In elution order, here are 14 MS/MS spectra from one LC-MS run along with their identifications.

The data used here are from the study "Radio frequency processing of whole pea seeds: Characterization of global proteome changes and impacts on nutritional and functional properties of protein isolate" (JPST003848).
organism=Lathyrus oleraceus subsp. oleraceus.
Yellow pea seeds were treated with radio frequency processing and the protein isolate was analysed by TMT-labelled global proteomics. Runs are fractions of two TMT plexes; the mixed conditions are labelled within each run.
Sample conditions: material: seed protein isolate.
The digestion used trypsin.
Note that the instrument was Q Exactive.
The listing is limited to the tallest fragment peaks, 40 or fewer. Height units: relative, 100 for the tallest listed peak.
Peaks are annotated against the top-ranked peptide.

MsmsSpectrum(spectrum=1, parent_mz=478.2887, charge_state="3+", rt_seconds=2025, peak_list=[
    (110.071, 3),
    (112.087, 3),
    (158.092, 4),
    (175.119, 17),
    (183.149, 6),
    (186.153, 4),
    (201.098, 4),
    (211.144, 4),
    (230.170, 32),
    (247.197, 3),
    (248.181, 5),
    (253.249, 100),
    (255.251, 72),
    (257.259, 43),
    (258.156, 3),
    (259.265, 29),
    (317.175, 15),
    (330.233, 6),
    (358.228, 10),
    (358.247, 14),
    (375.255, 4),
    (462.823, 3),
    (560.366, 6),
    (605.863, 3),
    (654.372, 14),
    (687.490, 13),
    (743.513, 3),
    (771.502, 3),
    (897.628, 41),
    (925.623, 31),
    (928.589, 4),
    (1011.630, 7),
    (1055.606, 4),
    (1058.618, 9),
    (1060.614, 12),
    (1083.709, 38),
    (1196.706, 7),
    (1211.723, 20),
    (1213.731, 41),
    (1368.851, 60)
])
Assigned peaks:
| m/z | ion |
|---|---|
| 175.119 | y1 |
| 358.228 | b1 |
| 358.247 | b2^2 |
| 925.623 | b4 |
| 158.092 | y1-NH3 |
| 258.156 | y2-CH4SO |
| 654.372 | y5-CH4SO |
| 1011.630 | y6-CH4SO |
| 1058.618 | y6-NH3 |
| 330.233 | a1 |
| 687.490 | a2 |
| 897.628 | a4 |
| 112.087 | Imm-R-NH3 |
| 230.170 | whole tag |
First choice: [+229.1629]-QK[+229.1629]PIWM[+15.9949]R (confidence 90%)
Residues whose order the peaks leave open: P3-I4, W5-M6

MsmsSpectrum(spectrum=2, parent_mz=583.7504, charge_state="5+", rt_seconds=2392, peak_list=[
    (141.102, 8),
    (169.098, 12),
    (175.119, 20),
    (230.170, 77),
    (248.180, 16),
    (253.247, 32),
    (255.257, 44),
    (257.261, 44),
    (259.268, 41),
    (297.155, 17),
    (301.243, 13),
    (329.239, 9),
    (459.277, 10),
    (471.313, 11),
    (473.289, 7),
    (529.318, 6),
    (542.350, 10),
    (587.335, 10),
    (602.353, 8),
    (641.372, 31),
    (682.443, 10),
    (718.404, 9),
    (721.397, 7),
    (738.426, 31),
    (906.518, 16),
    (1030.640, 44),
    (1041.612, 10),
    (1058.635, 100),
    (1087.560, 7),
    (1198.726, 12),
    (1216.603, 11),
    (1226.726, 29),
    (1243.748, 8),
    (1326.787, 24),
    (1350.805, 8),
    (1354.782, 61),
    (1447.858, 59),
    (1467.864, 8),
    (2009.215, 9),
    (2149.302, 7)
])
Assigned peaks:
| m/z | ion |
|---|---|
| 175.119 | y1 |
| 641.372 | y6 |
| 738.426 | y7 |
| 906.518 | y9 |
| 1350.805 | y11 |
| 1447.858 | y12 |
| 459.277 | b2 |
| 587.335 | b3 |
| 1058.635 | b5 |
| 1226.726 | b7 |
| 1354.782 | b8 |
| 1467.864 | b9 |
| 2009.215 | b12 |
| 721.397 | y7-NH3 |
| 1041.612 | b5-NH3 |
| 1030.640 | a5 |
| 1198.726 | a7 |
| 1326.787 | a8 |
| 141.102 | internal PA-CO |
| 169.098 | internal PA |
| 297.155 | internal PAQ |
| 542.350 | internal PSK[+229.1629] |
| 230.170 | whole tag |
First choice: [+229.1629]-TQQNK[+229.1629]PAQLPSK[+229.1629]PAPPAQAVR (confidence 99%)
Residues whose order the peaks leave open: T1-Q2, N4-K5, P6-A7, S11-K12, P13-A14, P16-V20

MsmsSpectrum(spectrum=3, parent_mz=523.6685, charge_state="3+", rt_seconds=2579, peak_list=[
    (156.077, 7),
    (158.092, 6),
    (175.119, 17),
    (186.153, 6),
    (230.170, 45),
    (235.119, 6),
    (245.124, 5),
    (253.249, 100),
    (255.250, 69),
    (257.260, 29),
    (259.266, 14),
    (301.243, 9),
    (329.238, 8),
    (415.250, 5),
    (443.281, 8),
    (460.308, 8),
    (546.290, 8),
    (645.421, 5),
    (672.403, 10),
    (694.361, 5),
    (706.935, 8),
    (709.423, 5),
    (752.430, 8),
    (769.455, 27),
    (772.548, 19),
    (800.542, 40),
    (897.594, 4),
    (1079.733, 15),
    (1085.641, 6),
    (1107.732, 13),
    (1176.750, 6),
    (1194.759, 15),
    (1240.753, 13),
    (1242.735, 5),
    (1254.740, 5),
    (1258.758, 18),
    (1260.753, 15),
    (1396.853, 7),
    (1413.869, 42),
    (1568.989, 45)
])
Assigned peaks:
| m/z | ion |
|---|---|
| 175.119 | y1 |
| 672.403 | y6 |
| 769.455 | y7 |
| 1240.753 | y9 |
| 329.238 | b1 |
| 443.281 | b2 |
| 800.542 | b3 |
| 897.594 | b4 |
| 1107.732 | b6 |
| 1194.759 | b7 |
| 158.092 | y1-NH3 |
| 245.124 | y2-NH3 |
| 752.430 | y7-NH3 |
| 1176.750 | b7-H2O |
| 645.421 | b8-H2O^2 |
| 301.243 | a1 |
| 772.548 | a3 |
| 1079.733 | a6 |
| 1568.989 | prec |
| 230.170 | whole tag |
First choice: [+229.1629]-VNK[+229.1629]PPLSLSR (confidence 99%)
Residues whose order the peaks leave open: P5-L6, L8-S9

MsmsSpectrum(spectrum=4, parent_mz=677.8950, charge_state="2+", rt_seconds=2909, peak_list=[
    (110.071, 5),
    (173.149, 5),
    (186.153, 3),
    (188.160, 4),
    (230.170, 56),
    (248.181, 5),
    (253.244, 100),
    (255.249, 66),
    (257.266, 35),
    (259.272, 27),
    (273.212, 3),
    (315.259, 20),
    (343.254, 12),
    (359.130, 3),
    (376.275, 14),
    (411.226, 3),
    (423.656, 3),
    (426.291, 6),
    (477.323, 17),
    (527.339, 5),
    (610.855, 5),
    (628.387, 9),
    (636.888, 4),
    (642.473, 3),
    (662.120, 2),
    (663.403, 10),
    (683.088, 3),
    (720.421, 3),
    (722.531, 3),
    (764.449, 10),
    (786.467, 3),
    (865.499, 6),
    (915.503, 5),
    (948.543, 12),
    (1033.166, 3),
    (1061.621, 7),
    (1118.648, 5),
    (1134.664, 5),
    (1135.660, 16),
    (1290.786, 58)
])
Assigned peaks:
| m/z | ion |
|---|---|
| 376.275 | y1 |
| 477.323 | y2 |
| 663.403 | y3 |
| 764.449 | y4 |
| 865.499 | y5 |
| 343.254 | b1 |
| 426.291 | b2-CH4SO |
| 527.339 | b3-CH4SO |
| 628.387 | b4-CH4SO |
| 315.259 | a1 |
| 230.170 | whole tag |
First choice: [+229.1629]-LM[+15.9949]TTWTK[+229.1629] (confidence 99%)
Residues whose order the peaks leave open: none

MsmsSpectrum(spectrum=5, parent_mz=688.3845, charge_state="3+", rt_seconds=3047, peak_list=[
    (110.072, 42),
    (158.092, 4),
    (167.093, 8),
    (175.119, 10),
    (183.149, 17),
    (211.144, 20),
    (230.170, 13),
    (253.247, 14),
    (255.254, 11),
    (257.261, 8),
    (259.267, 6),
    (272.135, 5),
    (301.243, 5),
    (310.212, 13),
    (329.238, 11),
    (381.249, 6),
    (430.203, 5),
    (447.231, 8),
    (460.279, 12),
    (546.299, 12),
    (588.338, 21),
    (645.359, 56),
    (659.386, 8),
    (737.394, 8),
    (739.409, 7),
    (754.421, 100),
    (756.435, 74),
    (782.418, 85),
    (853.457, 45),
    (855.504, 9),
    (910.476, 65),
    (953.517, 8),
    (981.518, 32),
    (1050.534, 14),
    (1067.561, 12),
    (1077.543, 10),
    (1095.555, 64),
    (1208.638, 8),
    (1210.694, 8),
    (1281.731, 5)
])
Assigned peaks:
| m/z | ion |
|---|---|
| 175.119 | y1 |
| 447.231 | y4 |
| 546.299 | y5 |
| 659.386 | y6 |
| 756.435 | y7 |
| 855.504 | y8 |
| 1210.694 | y12 |
| 1281.731 | y13 |
| 329.238 | b1 |
| 460.279 | b2 |
| 588.338 | b3 |
| 645.359 | b4 |
| 782.418 | b5 |
| 853.457 | b6 |
| 910.476 | b7 |
| 981.518 | b8 |
| 1095.555 | b9 |
| 1208.638 | b10 |
| 158.092 | y1-NH3 |
| 272.135 | y2-NH3 |
| 430.203 | y4-NH3 |
| 739.409 | y7-NH3 |
| 1077.543 | b9-H2O |
| 301.243 | a1 |
| 754.421 | a5 |
| 953.517 | a8 |
| 1067.561 | a9 |
| 183.149 | internal PL-CO |
| 211.144 | internal PL |
| 310.212 | internal LVP |
| 381.249 | internal PLVA |
| 110.072 | Imm-H |
| 230.170 | whole tag |
First choice: [+229.1629]-VMQGHAGANLVPLVASNR (confidence 99%)
Residues whose order the peaks leave open: A15-N17

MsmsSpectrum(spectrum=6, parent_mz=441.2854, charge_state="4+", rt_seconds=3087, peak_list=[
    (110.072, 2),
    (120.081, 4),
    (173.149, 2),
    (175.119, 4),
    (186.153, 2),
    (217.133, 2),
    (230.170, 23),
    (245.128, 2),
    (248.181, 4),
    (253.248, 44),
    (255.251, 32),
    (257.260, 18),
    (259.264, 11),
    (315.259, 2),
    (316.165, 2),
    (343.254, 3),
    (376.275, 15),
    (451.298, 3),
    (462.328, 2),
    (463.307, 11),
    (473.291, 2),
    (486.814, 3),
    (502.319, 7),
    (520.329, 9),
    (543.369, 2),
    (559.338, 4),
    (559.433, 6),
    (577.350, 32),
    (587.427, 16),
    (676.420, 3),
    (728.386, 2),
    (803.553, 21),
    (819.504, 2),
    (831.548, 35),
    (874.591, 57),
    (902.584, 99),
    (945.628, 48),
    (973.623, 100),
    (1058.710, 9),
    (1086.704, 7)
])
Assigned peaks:
| m/z | ion |
|---|---|
| 376.275 | y1 |
| 463.307 | y2 |
| 520.329 | y3 |
| 577.350 | y4 |
| 676.420 | y5 |
| 587.427 | b1 |
| 831.548 | b3 |
| 902.584 | b4 |
| 973.623 | b5 |
| 1086.704 | b6 |
| 502.319 | y3-H2O |
| 559.338 | y4-H2O |
| 559.433 | a1 |
| 803.553 | a3 |
| 874.591 | a4 |
| 945.628 | a5 |
| 1058.710 | a6 |
| 217.133 | internal PF-CO |
| 245.128 | internal PF |
| 316.165 | internal PFA |
| 120.081 | Imm-F |
| 230.170 | whole tag |
First choice: [+229.1629]-K[+229.1629]PFAAIVGGSK[+229.1629] (confidence 99%)
Residues whose order the peaks leave open: P2-F3

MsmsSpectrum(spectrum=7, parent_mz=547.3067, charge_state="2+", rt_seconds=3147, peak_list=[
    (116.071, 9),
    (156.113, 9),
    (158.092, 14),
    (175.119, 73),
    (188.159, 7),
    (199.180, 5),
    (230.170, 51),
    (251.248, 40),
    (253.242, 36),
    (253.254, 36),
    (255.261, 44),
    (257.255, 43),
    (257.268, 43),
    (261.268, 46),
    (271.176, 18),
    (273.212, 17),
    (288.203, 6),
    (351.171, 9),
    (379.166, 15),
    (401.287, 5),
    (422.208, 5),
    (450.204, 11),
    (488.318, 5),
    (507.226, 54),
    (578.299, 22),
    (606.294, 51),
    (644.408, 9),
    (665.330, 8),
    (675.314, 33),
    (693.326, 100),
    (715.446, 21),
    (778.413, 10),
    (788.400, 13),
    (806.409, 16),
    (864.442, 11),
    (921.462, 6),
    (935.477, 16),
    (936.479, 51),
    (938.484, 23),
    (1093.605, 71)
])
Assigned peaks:
| m/z | ion |
|---|---|
| 175.119 | y1 |
| 288.203 | y2 |
| 401.287 | y3 |
| 488.318 | y4 |
| 644.408 | y6 |
| 715.446 | y7 |
| 379.166 | b1 |
| 450.204 | b2 |
| 507.226 | b3 |
| 606.294 | b4 |
| 693.326 | b5 |
| 806.409 | b6 |
| 158.092 | y1-NH3 |
| 271.176 | y2-NH3 |
| 675.314 | b5-H2O |
| 788.400 | b6-H2O |
| 351.171 | a1 |
| 422.208 | a2 |
| 578.299 | a4 |
| 665.330 | a5 |
| 778.413 | a6 |
| 1093.605 | prec |
| 230.170 | whole tag |
First choice: [+229.1629]-C[+45.9877]AGVSLIR (confidence 90%)

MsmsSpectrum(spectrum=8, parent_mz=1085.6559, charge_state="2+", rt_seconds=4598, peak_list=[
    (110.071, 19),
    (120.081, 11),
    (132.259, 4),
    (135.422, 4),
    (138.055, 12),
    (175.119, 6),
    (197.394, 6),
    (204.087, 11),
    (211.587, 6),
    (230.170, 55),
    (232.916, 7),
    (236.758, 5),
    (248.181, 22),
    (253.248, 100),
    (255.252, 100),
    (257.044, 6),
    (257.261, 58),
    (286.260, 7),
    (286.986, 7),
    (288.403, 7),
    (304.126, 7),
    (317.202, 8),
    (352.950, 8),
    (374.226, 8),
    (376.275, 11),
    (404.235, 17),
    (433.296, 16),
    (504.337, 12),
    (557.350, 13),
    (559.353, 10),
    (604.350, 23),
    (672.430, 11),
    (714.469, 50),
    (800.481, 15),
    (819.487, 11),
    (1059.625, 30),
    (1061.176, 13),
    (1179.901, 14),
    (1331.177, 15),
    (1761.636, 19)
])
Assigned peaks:
| m/z | ion |
|---|---|
| 376.275 | y1 |
| 433.296 | y2 |
| 504.337 | y3 |
| 714.469 | y5 |
| 317.202 | b1 |
| 404.235 | b2 |
| 604.350 | b4 |
| 1059.625 | b8 |
| 110.071 | Imm-H |
| 120.081 | Imm-F |
| 230.170 | whole tag |
First choice: [+229.1629]-SSLSLTLQHFLPLAGK[+229.1629] (confidence 99%)
Residues whose order the peaks leave open: L3-S4, L5-Q8, H9-L11, P12-L13

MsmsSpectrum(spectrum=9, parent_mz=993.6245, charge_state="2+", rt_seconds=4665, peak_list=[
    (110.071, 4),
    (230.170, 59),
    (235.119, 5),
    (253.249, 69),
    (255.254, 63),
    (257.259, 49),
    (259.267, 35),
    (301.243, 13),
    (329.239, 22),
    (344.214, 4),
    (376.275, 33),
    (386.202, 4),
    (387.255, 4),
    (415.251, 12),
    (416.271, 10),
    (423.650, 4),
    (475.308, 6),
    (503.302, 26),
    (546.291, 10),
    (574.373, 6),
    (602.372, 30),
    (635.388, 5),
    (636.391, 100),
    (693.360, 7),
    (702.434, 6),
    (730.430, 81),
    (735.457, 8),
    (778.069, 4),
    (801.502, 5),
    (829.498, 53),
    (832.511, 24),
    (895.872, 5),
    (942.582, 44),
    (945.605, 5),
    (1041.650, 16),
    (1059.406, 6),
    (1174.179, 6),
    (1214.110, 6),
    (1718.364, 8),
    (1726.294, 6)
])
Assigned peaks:
| m/z | ion |
|---|---|
| 376.275 | y1 |
| 636.391 | y3 |
| 735.457 | y4 |
| 832.511 | y5 |
| 945.605 | y6 |
| 329.239 | b1 |
| 416.271 | b2 |
| 503.302 | b3 |
| 602.372 | b4 |
| 730.430 | b5 |
| 829.498 | b6 |
| 942.582 | b7 |
| 1041.650 | b8 |
| 301.243 | a1 |
| 475.308 | a3 |
| 574.373 | a4 |
| 702.434 | a5 |
| 801.502 | a6 |
| 230.170 | whole tag |
First choice: [+229.1629]-VSSVQVIVIPVPYK[+229.1629] (confidence 99%)
Residues whose order the peaks leave open: P12-Y13

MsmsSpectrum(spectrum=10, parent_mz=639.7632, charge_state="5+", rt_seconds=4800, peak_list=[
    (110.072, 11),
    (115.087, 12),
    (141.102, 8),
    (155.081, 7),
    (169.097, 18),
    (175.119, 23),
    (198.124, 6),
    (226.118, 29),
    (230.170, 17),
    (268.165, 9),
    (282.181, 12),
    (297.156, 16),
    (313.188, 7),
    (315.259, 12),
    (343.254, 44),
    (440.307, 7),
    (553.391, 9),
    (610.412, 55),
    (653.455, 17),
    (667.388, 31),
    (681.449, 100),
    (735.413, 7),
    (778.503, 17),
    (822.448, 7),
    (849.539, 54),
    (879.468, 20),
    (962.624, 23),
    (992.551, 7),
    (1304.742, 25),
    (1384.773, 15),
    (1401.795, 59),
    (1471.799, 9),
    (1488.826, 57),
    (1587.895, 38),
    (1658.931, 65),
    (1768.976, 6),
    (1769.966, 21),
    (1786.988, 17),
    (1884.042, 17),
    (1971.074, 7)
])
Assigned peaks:
| m/z | ion |
|---|---|
| 175.119 | y1 |
| 667.388 | y5 |
| 879.468 | y7 |
| 1304.742 | y11 |
| 1401.795 | y12 |
| 1488.826 | y13 |
| 1587.895 | y14 |
| 1658.931 | y15 |
| 1786.988 | y16 |
| 1884.042 | y17 |
| 1971.074 | y18 |
| 343.254 | b1 |
| 440.307 | b2 |
| 553.391 | b3 |
| 610.412 | b4 |
| 681.449 | b5 |
| 778.503 | b6 |
| 849.539 | b7 |
| 962.624 | b8 |
| 1384.773 | y12-NH3 |
| 1471.799 | y13-NH3 |
| 1768.976 | y16-H2O |
| 1769.966 | y16-NH3 |
| 315.259 | a1 |
| 653.455 | a5 |
| 141.102 | internal AP-CO |
| 155.081 | internal PG |
| 169.097 | internal AP |
| 198.124 | internal PQ-CO |
| 226.118 | internal PQ |
| 268.165 | internal PLG |
| 282.181 | internal PAL |
| 297.156 | internal PQA |
| 110.072 | Imm-H |
| 230.170 | whole tag |
First choice: [+229.1629]-LPLGAPALMMSPQAVSPGLVRPDLLHER (confidence 99%)
Residues whose order the peaks leave open: G18-R21, P22-D23, L24-E27

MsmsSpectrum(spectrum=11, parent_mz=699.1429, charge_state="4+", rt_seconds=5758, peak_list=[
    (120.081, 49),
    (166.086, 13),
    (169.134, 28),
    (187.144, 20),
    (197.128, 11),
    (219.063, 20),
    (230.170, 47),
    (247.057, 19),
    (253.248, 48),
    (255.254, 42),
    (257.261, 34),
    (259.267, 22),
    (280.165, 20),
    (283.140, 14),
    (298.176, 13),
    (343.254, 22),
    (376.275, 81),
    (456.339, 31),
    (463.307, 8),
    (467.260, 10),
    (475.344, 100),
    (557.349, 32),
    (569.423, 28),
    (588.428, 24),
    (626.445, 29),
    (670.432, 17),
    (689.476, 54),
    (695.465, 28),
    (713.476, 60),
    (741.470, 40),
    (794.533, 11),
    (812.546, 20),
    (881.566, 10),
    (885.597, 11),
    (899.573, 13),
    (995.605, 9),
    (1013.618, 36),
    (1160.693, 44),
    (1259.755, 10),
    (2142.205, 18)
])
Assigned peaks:
| m/z | ion |
|---|---|
| 376.275 | y1 |
| 475.344 | y2 |
| 588.428 | y3 |
| 689.476 | y4 |
| 885.597 | y6 |
| 343.254 | b1 |
| 456.339 | b2 |
| 569.423 | b3 |
| 626.445 | b4 |
| 713.476 | b5 |
| 812.546 | b6 |
| 899.573 | b7 |
| 1013.618 | b8 |
| 1160.693 | b9 |
| 1259.755 | b10 |
| 695.465 | b5-H2O |
| 794.533 | b6-H2O |
| 881.566 | b7-H2O |
| 995.605 | b8-H2O |
| 169.134 | internal PV-CO |
| 197.128 | internal PV |
| 219.063 | internal PC[+45.9877]-CO |
| 247.057 | internal PC[+45.9877] |
| 280.165 | internal PVT-H2O |
| 283.140 | internal NAP |
| 298.176 | internal PVT |
| 120.081 | Imm-F |
| 230.170 | whole tag |
First choice: [+229.1629]-ILLGSVSNFVM[+15.9949]ANAPC[+45.9877]PVTIVK[+229.1629] (confidence 90%)

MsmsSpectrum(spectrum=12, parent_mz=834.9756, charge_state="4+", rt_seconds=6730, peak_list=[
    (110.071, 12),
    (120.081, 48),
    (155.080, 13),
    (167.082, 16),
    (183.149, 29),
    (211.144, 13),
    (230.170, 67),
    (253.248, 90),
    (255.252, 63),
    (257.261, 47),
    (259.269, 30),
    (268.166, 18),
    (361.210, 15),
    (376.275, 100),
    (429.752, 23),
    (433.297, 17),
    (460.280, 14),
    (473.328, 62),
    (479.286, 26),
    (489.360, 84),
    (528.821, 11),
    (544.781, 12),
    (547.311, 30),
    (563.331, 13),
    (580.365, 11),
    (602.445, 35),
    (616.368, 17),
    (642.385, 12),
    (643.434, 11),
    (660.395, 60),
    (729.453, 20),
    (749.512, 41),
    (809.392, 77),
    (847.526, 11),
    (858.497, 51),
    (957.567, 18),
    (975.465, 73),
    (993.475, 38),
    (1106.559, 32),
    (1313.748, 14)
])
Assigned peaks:
| m/z | ion |
|---|---|
| 376.275 | y1 |
| 489.360 | y2 |
| 602.445 | y3 |
| 749.512 | y4 |
| 361.210 | b1 |
| 460.280 | b2 |
| 547.311 | b3 |
| 660.395 | b4 |
| 809.392 | b5 |
| 993.475 | b7 |
| 1106.559 | b8 |
| 642.385 | b4-H2O |
| 975.465 | b7-H2O |
| 155.080 | internal GP |
| 183.149 | internal PI-CO |
| 211.144 | internal PI |
| 268.166 | internal LGP |
| 120.081 | Imm-F |
| 230.170 | whole tag |
First choice: [+229.1629]-MVSIC[+45.9877]PSLVLGPILQSTTNASSLFLIK[+229.1629] (confidence 90%)

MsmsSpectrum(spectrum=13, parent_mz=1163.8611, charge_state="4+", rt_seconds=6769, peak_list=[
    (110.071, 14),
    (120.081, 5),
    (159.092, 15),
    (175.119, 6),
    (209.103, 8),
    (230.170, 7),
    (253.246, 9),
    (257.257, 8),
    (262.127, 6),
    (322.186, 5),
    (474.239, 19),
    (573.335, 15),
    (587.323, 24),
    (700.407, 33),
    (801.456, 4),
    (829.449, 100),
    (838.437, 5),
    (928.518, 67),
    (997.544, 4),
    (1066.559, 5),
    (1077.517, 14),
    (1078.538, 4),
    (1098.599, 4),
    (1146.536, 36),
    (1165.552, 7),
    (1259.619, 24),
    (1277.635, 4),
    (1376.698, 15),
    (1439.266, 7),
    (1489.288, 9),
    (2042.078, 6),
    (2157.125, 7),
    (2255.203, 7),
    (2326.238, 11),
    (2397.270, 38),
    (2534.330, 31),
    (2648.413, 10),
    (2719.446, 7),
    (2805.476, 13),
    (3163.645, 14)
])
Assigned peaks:
| m/z | ion |
|---|---|
| 175.119 | y1 |
| 573.335 | y5 |
| 2042.078 | y18 |
| 2255.203 | y20 |
| 2326.238 | y21 |
| 2397.270 | y22 |
| 2534.330 | y23 |
| 2805.476 | y26 |
| 1489.288 | y28^2 |
| 3163.645 | y29 |
| 474.239 | b2 |
| 587.323 | b3 |
| 700.407 | b4 |
| 829.449 | b5 |
| 928.518 | b6 |
| 1077.517 | b7 |
| 1277.635 | b9 |
| 1376.698 | b10 |
| 1146.536 | b8-H2O |
| 1259.619 | b9-H2O |
| 801.456 | a5 |
| 209.103 | internal HA |
| 322.186 | internal ALH |
| 110.071 | Imm-H |
| 120.081 | Imm-F |
| 159.092 | Imm-W |
| 230.170 | whole tag |
First choice: [+229.1629]-EDLIEVC[+45.9877]SIVIWTASALHAAVNFGQYSYGGLILNRPTLSR (confidence 90%)

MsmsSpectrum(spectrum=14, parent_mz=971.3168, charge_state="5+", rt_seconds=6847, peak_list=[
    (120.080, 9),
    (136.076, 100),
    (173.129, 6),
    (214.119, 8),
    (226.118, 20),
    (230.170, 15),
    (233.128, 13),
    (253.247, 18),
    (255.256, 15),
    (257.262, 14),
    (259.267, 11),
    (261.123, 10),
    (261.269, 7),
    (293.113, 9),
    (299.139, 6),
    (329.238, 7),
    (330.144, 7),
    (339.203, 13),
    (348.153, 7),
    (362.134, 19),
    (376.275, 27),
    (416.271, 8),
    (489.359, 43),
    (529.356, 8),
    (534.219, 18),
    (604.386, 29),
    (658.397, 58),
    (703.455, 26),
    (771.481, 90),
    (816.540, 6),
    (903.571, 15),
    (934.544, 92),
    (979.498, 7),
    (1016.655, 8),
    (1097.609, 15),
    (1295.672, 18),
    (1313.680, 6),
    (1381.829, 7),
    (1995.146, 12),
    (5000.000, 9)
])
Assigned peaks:
| m/z | ion |
|---|---|
| 376.275 | y1 |
| 489.359 | y2 |
| 604.386 | y3 |
| 703.455 | y4 |
| 816.540 | y5 |
| 903.571 | y6 |
| 1016.655 | y7 |
| 1381.829 | y10 |
| 1995.146 | y15 |
| 329.238 | b1 |
| 416.271 | b2 |
| 529.356 | b3 |
| 658.397 | b4 |
| 771.481 | b5 |
| 934.544 | b6 |
| 1097.609 | b7 |
| 1313.680 | b9 |
| 1295.672 | b9-H2O |
| 214.119 | internal VN |
| 226.118 | internal PQ |
| 233.128 | internal PY-CO |
| 261.123 | internal PY |
| 293.113 | internal YE |
| 330.144 | internal PYS-H2O |
| 339.203 | internal LPQ |
| 348.153 | internal PYS |
| 534.219 | internal PYSAD |
| 120.080 | Imm-F |
| 136.076 | Imm-Y |
| 230.170 | whole tag |
First choice: [+229.1629]-VSLELYYESLC[+45.9877]PYSADFIVNYLPQIFQHDLLSIVDLK[+229.1629] (confidence 90%)